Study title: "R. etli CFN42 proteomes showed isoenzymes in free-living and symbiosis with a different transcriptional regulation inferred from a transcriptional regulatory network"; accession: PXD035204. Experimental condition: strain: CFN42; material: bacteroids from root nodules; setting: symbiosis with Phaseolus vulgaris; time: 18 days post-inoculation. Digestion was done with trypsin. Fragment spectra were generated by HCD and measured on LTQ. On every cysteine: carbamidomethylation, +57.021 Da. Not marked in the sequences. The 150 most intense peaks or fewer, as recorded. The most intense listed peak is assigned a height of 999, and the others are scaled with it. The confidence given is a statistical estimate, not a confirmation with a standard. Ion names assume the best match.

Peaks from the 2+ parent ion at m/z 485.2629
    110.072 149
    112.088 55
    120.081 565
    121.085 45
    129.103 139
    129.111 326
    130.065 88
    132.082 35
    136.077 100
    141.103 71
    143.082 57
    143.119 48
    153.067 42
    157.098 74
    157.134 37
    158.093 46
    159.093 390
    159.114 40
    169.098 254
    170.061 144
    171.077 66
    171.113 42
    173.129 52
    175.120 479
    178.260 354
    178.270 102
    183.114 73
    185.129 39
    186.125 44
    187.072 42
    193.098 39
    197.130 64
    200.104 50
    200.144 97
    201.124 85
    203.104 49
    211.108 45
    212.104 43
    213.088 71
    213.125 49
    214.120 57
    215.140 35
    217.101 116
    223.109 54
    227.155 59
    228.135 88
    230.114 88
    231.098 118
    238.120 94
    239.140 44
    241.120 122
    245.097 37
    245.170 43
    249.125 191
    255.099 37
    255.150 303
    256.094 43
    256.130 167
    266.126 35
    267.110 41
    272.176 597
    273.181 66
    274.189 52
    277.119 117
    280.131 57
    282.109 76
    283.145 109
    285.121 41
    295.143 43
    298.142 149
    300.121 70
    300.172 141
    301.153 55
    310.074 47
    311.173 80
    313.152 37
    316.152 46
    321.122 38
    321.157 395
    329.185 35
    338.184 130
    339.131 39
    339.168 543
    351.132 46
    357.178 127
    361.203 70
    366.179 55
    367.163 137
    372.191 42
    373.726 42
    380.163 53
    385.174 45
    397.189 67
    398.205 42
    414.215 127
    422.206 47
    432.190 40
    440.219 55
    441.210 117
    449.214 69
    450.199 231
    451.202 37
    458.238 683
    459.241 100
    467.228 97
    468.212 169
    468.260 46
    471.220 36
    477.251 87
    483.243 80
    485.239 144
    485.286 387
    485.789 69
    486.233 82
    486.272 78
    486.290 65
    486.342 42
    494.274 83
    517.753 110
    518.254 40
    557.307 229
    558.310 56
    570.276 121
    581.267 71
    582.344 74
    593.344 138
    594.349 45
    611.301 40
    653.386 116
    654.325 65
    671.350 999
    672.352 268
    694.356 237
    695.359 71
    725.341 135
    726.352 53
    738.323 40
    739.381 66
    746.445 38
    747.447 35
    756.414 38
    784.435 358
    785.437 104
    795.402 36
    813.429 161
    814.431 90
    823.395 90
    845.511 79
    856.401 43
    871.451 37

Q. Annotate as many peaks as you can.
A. Imm-R-NH3 = 112.088; Imm-F = 120.081; Imm-F isotope = 121.085; a2 = 129.103; Imm-Y = 136.077; b2 = 157.098; y1-NH3 = 158.093; y1 = 175.120; a3 = 186.125; b3 = 214.120; b5-H2O = 458.238; b5-H2O isotope = 459.241; y4-NH3 = 477.251; y4 = 494.274; y5 = 593.344; y5 isotope = 594.349; y6-NH3 = 739.381; y6 = 756.414; b8 = 795.402; y7 = 813.429; y7 isotope = 814.431

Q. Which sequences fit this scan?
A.
#1 GVGYVFTAR: 0.98
Probable second peptide in the scan: WLNVPADR [z=2] - b2 = 300.172; b3 = 414.215; y5 = 557.307; y6 = 671.350; y7 = 784.435